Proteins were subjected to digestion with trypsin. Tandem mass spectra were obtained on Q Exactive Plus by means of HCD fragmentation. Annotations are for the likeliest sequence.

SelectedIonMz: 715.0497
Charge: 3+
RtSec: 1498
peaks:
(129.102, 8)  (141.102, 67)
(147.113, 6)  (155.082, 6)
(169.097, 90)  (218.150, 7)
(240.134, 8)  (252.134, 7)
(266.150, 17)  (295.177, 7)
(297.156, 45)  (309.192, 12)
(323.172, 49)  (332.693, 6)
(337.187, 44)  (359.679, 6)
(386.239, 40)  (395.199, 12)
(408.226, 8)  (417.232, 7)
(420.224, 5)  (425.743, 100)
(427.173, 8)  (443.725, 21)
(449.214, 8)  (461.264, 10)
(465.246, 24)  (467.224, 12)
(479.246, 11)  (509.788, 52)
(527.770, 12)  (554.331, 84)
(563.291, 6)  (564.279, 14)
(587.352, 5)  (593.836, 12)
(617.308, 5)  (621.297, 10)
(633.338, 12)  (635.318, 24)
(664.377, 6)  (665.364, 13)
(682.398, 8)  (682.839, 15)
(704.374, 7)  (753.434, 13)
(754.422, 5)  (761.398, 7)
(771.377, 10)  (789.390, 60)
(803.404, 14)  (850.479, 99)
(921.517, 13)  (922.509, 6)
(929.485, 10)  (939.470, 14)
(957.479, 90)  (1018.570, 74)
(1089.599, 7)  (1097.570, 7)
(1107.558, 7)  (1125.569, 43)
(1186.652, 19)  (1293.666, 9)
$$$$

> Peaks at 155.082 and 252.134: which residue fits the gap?
The gap comes to 97.052. The residue that fits is proline (P), residue mass 97.053.

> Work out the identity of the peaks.
147.113: y(1) +K, 218.150: y(2) +A, 386.239: y(4) +PA, 554.331: y(6) +PA, 850.479: y(9) +PAQ, 425.743: y(9)^2, 921.517: y(10) +A, 461.264: y(10)^2, 1018.570: y(11) +P, 509.788: y(11)^2, 1089.599: y(12) +A, 1186.652: y(13) +P, 593.836: y(13)^2, 155.082: b(2) +PG, 252.134: b(3) +P, 323.172: b(4) +A, 420.224: b(5) +P, 564.279: b(7) +GS, 621.297: b(8) +G, 789.390: b(10) +PA, 957.479: b(12) +PA, 1125.569: b(14) +PA, 1293.666: b(16) +PA, 129.102: y(1)-18, 665.364: y(7)-17, 417.232: y(9)-17^2, 771.377: b(10)-18, 939.470: b(12)-18, 1107.558: b(14)-18, 295.177: a(4), 761.398: a(10), 929.485: a(12), 1097.570: a(14), 141.102: internal PA-28, 169.097: internal PA, 240.134: internal APA, 266.150: internal PAP, 297.156: internal PAQ, 337.187: internal PAPA, 408.226: internal PAPAA, 465.246: internal PAPAQ, 467.224: internal PAPGSG

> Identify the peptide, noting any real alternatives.
  PGPAPGSGPAPAPAPAPAQPAPAAK 99%

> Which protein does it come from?
Beta-crystallin B1 (CRYBB1, P07318), residues 28 to 52.

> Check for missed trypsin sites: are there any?
Zero missed sites.